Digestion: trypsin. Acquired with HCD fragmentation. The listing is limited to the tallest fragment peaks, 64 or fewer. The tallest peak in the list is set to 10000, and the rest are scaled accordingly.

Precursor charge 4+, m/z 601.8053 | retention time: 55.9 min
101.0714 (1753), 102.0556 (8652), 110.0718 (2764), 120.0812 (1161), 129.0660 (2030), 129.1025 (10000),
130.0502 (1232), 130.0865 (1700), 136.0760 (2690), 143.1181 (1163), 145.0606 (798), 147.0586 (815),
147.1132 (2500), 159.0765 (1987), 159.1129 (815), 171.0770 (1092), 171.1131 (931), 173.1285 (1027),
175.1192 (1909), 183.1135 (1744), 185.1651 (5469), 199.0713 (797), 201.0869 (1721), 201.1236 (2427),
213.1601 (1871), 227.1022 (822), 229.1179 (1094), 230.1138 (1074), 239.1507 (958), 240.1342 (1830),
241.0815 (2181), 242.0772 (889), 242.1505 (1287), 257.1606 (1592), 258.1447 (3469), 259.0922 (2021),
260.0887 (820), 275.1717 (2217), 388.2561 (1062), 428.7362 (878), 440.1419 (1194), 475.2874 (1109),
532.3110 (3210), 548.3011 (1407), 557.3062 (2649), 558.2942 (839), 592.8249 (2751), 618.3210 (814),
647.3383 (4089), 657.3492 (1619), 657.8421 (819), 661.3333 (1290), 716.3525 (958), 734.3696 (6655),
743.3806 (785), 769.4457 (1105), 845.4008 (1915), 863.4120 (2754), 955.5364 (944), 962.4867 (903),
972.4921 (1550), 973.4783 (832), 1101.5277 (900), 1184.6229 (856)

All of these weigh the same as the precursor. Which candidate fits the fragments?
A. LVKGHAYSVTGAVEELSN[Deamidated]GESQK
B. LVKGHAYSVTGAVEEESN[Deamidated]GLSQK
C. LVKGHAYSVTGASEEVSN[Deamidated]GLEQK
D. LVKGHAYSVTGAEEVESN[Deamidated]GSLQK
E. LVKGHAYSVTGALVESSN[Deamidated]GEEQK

D

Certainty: confident, 99%
Matched peaks: 101.0714 (immonium Q), 102.0556 (immonium E), 110.0718 (immonium H), 129.0660 (GA internal), 129.1025 (y1-H2O), 130.0865 (y1-NH3), 136.0760 (immonium Y), 145.0606 (GS internal), 147.1132 (y1), 159.0765 (TG internal), 173.1285 (VT-CO internal), 183.1135 (VT-H2O internal), 185.1651 (a2), 201.0869 (AE internal), 201.1236 (VT internal), 213.1601 (b2), 229.1179 (EV internal), 230.1138 (TGA internal), 241.0815 (EE-H2O internal), 242.0772 (SN[Deamidated]G-H2O internal), 242.1505 (LQ internal), 257.1606 (y2-H2O), 258.1447 (y2-NH3), 259.0922 (EE internal), 260.0887 (SN[Deamidated]G internal), 275.1717 (y2), 388.2561 (y3), 428.7362 (b8^2+), 475.2874 (y4), 532.3110 (y5), 548.3011 (b11-H2O^2+), 557.3062 (b11^2+), 592.8249 (b12^2+), 647.3383 (y6), 657.3492 (b13^2+), 716.3525 (y7-H2O), 734.3696 (y7), 769.4457 (b7), 845.4008 (y8-H2O), 863.4120 (y8), 955.5364 (b9), 962.4867 (y9)